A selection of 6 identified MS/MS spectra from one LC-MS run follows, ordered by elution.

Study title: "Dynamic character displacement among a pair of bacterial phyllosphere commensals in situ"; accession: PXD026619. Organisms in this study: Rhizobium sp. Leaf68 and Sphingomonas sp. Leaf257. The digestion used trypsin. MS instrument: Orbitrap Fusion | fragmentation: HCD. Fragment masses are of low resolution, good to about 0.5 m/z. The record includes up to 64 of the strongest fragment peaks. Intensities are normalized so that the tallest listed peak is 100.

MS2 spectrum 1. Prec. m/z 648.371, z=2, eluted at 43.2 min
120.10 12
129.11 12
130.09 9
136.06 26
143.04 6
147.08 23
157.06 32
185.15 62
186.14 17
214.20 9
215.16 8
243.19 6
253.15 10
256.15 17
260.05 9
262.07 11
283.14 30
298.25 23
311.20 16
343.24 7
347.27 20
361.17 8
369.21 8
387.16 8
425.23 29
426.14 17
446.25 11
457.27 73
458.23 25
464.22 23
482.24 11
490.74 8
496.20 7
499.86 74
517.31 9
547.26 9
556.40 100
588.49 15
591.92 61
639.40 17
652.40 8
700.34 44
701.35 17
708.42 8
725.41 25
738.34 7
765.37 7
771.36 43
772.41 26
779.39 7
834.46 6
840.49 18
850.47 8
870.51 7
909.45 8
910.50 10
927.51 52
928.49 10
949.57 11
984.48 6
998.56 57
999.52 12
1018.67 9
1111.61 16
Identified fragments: y(1) +K (147.08); y(3) +SL (347.27); y(4) +V (446.25); y(5) +A (517.31); y(6) +A (588.49); y(7) +H (725.41); y(8) +D (840.49); y(9) +S (927.51); y(9)(2+) (464.22); y(10) +A (998.56); y(10)(2+) (499.86); y(11) +I (1111.61); y(11)(2+) (556.40); y(12)(2+) +A (591.92); b(2) +IA (185.15); b(3) +I (298.25); b(4) +A (369.21); b(8) (779.39); b(9) +A (850.47); b(10) +V (949.57); y(1)-H2O (129.11); y(2)-NH3 (243.19); y(9)-H2O (909.45); y(9)-NH3 (910.50); a(2) (157.06); precursor-H2O(2+) (639.40); y(9)+i (928.49); y(10)+i (999.52)
Match: IAIASDHAAVSLK
Est. probability: 0.99
Theoretical neutral mass: 1294.7245 Da
Stretches of unproven order: S11-L12

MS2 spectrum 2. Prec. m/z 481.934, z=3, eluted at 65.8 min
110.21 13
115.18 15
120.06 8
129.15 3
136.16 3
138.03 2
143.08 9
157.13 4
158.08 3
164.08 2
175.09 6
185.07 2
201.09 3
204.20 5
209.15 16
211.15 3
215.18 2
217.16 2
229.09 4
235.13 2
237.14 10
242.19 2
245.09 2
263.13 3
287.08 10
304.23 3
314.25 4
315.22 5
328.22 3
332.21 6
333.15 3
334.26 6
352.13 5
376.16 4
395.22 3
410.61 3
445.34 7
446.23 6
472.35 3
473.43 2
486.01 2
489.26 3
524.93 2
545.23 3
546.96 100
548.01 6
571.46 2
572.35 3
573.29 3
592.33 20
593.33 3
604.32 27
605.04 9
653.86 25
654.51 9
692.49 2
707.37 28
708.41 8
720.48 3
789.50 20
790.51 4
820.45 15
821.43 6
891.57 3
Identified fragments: y(1) +R (175.09); y(5) (545.23); y(6) +F (692.49); y(7) +P (789.50); y(7)(2+) (395.22); y(9)(2+) +FR (546.96); y(10)(2+) +D (604.32); y(11)(2+) +V (653.86); b(2) +HV (237.14); b(3) +D (352.13); a(2) (209.15); immonium F (120.06); y(7)+i (790.51)
Match: HVDFRPFVLTGR
Est. probability: 0.99
Theoretical neutral mass: 1442.7783 Da
Stretches of unproven order: F4-R5, V8-G11

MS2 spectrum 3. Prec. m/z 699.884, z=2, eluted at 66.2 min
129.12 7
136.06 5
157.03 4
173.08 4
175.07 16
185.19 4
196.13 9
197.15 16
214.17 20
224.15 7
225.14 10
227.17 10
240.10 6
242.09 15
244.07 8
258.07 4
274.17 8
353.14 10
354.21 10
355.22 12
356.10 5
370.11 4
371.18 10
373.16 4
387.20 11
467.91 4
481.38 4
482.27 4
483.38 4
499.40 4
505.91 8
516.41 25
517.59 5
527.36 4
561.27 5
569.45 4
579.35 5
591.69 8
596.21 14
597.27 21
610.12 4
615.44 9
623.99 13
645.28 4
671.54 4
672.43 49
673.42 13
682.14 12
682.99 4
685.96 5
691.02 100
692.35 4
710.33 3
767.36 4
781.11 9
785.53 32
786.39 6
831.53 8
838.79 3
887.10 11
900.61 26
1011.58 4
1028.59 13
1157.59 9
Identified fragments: y(1) +R (175.07); y(2) +V (274.17); y(3) +I (387.20); y(4) +E (516.41); y(5) +V (615.44); y(6) +G (672.43); y(7) +L (785.53); y(8) +D (900.61); y(9) +Q (1028.59); y(10) +E (1157.59); y(10)(2+) (579.35); b(2) +QL (242.09); b(3) +E (371.18); y(1)-H2O (157.03); y(9)-NH3 (1011.58); b(2)-H2O (224.15); b(2)-NH3 (225.14); b(3)-H2O (353.14); b(3)-NH3 (354.21); b(4)-H2O (481.38); b(4)-NH3 (482.27); b(5)-H2O (596.21); b(5)-NH3 (597.27); b(6)-NH3 (710.33); a(2) (214.17); precursor-H2O(2+) (691.02); y(4)+i (517.59); y(6)+i (673.42); y(7)+i (786.39)
Match: QLEQDLGVEIVR
Est. probability: 0.99
Theoretical neutral mass: 1397.7514 Da
Protein: LysR family transcriptional regulator (HKX05_05185, A0A7Y7UTR2)
Stretches of unproven order: Q1-L2

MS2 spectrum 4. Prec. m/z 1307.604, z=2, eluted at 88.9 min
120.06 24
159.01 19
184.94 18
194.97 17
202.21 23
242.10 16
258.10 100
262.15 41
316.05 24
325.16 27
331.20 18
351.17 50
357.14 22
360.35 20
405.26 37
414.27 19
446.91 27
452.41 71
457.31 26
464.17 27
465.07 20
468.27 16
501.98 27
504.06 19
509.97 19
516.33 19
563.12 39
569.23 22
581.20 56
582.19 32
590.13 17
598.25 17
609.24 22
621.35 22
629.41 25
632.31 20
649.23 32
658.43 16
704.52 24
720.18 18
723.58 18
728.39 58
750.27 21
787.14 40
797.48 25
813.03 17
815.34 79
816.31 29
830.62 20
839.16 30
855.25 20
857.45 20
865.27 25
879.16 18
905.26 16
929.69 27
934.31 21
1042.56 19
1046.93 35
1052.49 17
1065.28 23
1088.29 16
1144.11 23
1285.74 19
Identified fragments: y(3) +GFK (351.17); y(4) +T (452.41); y(5) +E (581.20); y(6) +F (728.39); y(7) +S (815.34); y(9) +NL (1042.56); b(2) +SA (159.01); b(3) +V (258.10); b(4) +F (405.26); b(10)-H2O (1052.49); immonium F (120.06); y(7)+i (816.31)
Match: SAVFNSDFTTANSETNLSFETGFK
Est. probability: 0.90
Theoretical neutral mass: 2613.1871 Da
Protein: TonB-dependent receptor (HKX05_15570, A0A7Y7USK9)
Stretches of unproven order: S1-A2, N5-T15, N16-L17, G22-K24

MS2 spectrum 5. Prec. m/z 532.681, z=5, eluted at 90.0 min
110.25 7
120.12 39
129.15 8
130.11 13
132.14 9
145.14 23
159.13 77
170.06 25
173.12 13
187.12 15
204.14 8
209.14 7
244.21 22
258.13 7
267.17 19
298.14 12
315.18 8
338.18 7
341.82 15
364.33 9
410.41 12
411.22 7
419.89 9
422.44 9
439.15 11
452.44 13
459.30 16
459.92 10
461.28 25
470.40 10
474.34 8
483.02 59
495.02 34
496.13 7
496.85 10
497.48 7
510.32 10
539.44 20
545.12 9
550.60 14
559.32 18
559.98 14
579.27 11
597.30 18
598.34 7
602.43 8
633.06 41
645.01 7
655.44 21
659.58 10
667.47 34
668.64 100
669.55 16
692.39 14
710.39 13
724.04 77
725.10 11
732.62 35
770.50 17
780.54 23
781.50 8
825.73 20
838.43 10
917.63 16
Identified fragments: y(2) +PK (244.21); y(6) (667.47); y(7) +L (780.54); y(8) +H (917.63); y(8)(2+) (459.30); y(9)(2+) +A (495.02); y(10)(2+) +E (559.32); y(11)(2+) +F (633.06); y(12)(2+) +A (668.64); y(13)(2+) +Q (732.62); y(14)(2+) +W (825.73); b(2) +TA (173.12); b(4) +EH (439.15); b(5) +A (510.32); b(6) +S (597.30); b(7) +L (710.39); b(8) +Q (838.43); b(8)(2+) (419.89); b(9)(2+) +T (470.40); y(1)-H2O (129.15); y(1)-NH3 (130.11); b(6)-H2O (579.27); b(7)-H2O (692.39); a(2) (145.14); immonium H (110.25); immonium F (120.12); immonium W (159.13); b(6)+i (598.34); y(7)+i (781.50)
Match: TAEHASLQTAWQAFEAHLGRPLPK
Est. probability: 0.99
Theoretical neutral mass: 2658.3667 Da
Protein: Glucokinase (glk, A0A7Y7UQE6)
Stretches of unproven order: T1-A2, E3-H4, G19-L22, P23-K24

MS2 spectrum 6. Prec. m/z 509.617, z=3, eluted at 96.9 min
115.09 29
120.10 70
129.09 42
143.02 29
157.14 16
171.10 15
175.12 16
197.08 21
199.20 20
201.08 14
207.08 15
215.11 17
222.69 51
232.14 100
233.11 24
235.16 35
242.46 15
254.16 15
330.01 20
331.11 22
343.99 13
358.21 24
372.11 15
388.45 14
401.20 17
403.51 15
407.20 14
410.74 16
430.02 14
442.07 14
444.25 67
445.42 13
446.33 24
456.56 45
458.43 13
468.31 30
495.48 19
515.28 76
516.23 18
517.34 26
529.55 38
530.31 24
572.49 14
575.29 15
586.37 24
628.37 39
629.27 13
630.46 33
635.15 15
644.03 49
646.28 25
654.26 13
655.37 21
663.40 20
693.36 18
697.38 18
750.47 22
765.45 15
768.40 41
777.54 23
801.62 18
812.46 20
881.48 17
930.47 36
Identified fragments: y(1) +R (175.12); y(2) +G (232.14); y(4) +PD (444.25); y(4)(2+) (222.69); y(5) +A (515.28); y(6) +I (628.37); y(8) +AL (812.46); y(8)(2+) (407.20); b(2) +LG (171.10); b(8)(2+) (358.21); y(1)-H2O (157.14); y(2)-NH3 (215.11); b(3)-H2O (254.16); b(8)-H2O (697.38); b(9)-H2O (768.40); b(10)-H2O (881.48); y(4)+i (445.42); y(5)+i (516.23); y(6)+i (629.27)
Match: LGTAGIMAALIAPDGR
Est. probability: 0.99
Theoretical neutral mass: 1525.8286 Da
Stretches of unproven order: L1-G2, T3-A8, A9-L10, P13-D14